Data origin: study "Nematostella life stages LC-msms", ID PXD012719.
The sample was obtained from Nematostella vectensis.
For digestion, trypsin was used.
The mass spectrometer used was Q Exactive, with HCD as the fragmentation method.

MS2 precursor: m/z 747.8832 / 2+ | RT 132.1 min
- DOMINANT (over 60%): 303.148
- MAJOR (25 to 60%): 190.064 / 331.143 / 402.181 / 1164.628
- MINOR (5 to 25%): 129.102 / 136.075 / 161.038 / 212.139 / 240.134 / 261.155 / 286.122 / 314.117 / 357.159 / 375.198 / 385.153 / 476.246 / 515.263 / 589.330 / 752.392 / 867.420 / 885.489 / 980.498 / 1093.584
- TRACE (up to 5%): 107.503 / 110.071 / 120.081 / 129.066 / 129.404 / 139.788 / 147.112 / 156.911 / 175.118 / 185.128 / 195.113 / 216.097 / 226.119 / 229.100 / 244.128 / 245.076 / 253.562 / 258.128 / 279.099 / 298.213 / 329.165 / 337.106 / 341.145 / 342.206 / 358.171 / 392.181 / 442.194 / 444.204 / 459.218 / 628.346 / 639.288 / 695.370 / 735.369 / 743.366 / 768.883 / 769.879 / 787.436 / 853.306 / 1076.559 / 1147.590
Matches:
- (+57.02)-C(+57.02)LALLDYLTNNK (0.55)
Neutral mass: 1493.752 Da
Peak annotations: 147.112 is y1; 261.155 is y2; 375.198 is y3; 476.246 is y4; 589.330 is y5; 752.392 is y6; 867.420 is y7; 980.498 is y8; 1093.584 is y9; 1164.628 is y10; 331.143 is b2; 402.181 is b3; 515.263 is b4; 628.346 is b5; 129.102 is y1-H2O; 244.128 is y2-NH3; 358.171 is y3-NH3; 459.218 is y4-NH3; 735.369 is y6-NH3; 1076.559 is y9-NH3; 1147.590 is y10-NH3; 190.064 is a1; 303.148 is a2; 185.128 is internal-LA; 216.097 is internal-TN; 279.099 is internal-DY; 298.213 is internal-LAL; 392.181 is internal-LDY; 136.075 is Imm-Y